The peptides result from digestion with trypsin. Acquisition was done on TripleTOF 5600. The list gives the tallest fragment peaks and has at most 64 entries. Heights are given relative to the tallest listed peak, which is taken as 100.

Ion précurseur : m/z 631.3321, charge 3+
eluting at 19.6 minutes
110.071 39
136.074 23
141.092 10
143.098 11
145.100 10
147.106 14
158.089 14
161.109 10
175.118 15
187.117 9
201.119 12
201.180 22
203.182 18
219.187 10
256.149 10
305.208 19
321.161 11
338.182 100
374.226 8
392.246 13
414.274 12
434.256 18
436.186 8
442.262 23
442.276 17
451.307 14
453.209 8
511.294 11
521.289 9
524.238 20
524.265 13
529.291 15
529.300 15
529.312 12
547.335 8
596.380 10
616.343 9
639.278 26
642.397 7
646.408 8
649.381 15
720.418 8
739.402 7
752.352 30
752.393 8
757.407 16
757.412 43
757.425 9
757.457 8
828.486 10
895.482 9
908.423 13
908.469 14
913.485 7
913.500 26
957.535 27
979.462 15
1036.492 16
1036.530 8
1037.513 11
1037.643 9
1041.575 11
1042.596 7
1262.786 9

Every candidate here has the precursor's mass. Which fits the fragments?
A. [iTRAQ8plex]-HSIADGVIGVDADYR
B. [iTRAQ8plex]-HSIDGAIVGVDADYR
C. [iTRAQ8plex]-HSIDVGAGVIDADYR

Candidate C, [iTRAQ8plex]-HSIDVGAGVIDADYR.

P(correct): 0.99
Marked peaks:
- 110.07: immonium H
- 136.07: immonium Y
- 175.12: y1
- 256.15: b2-H2O++
- 321.16: y2-NH3
- 338.18: y2
- 414.27: a1
- 436.19: y3-NH3
- 442.28: b1
- 453.21: y3
- 511.29: b2-H2O
- 521.29: b8++
- 524.24: y4
- 529.30: b2
- 639.28: y5
- 642.40: b3
- 739.40: b4-H2O
- 752.35: y6
- 757.41: b4
- 895.48: b6-H2O
- 913.50: b6
- 1036.49: y10
- 1041.58: b8